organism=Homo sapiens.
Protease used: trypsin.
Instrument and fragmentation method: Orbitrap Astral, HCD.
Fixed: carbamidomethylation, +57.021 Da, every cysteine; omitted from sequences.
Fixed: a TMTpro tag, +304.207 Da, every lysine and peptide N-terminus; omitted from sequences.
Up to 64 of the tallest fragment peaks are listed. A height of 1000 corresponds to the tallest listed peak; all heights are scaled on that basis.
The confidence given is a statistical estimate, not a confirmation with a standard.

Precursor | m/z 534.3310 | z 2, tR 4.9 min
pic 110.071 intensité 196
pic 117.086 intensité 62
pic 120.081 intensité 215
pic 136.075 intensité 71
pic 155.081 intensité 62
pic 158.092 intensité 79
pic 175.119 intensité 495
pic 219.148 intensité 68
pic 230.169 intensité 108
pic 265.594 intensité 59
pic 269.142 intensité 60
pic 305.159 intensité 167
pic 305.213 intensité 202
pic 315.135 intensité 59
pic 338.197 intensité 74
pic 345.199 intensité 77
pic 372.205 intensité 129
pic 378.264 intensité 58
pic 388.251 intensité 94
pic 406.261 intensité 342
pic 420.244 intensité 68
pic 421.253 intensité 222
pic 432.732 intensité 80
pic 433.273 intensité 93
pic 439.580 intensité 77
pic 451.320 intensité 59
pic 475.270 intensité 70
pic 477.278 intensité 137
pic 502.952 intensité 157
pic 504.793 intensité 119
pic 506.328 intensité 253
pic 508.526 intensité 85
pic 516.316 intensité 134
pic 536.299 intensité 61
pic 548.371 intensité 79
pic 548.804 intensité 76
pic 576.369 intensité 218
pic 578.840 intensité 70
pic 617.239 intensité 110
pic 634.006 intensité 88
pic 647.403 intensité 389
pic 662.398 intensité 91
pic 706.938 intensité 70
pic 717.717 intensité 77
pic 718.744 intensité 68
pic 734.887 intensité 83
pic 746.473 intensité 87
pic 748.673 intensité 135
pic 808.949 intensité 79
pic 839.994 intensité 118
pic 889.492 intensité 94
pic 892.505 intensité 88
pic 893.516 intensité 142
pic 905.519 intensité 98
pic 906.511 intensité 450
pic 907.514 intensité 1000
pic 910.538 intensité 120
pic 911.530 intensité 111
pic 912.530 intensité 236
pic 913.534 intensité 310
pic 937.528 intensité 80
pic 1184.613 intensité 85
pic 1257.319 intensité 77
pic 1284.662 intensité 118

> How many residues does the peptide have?
7 residues long.

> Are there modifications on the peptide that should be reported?
No modification to report.

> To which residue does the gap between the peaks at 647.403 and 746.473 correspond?
The difference is 99.070, which corresponds to valine (V), residue mass 99.068.

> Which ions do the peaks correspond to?
175.12 [y(1) +R], 421.25 [y(3) +VF], 662.40 [y(6) +VAA], 406.26 [b(1) +T], 576.37 [b(3) +VA], 647.40 [b(4) +A], 746.47 [b(5) +V], 158.09 [y(1)-17], 305.16 [y(2)-17], 475.27 [y(4)-17], 378.26 [a(1)], 548.37 [a(3)], 120.08 [immonium F], 305.21 [tag ion]

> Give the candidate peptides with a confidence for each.
TVAAVFR (0.95)

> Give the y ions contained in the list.
y1, y3 and y6.

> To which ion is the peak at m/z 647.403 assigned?
The ion b(4) gives the peak at m/z 647.403; it corresponds to the first 4 residues (TVAA), charge 1+.

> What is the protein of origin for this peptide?
Tubulin beta-4A chain (TUBB4A, P04350), residues 312 to 318; it is shared, with other genes numbering 2.

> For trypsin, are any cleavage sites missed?
Missed sites: 0.